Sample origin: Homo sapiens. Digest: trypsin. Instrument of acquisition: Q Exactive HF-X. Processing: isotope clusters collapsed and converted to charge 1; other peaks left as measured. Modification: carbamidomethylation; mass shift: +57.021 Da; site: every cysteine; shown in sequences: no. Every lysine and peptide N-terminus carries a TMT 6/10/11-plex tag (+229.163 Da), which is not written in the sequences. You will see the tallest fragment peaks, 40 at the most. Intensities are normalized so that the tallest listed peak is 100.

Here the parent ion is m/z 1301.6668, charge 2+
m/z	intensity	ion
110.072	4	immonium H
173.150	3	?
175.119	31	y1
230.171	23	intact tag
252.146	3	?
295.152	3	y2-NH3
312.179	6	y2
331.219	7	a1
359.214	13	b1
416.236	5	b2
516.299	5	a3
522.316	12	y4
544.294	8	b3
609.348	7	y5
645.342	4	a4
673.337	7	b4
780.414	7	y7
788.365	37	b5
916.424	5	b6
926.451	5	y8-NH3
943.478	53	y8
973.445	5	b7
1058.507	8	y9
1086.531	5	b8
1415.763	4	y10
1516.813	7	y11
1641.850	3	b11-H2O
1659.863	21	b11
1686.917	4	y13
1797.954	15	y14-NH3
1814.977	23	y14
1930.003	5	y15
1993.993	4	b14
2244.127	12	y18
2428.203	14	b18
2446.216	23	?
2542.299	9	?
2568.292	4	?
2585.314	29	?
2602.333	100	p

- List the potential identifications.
  EGQEDQGLTKDYGNSPLHR
ID confidence: 99%

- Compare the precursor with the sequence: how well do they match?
  Using the theoretical m/z of 1301.6667, one obtains an error of +0.1 ppm.

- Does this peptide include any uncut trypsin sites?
  Number missed: 1, directly after K10.

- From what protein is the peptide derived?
  Polypyrimidine tract-binding protein 1 (PTBP1, P26599), residues 445 to 463.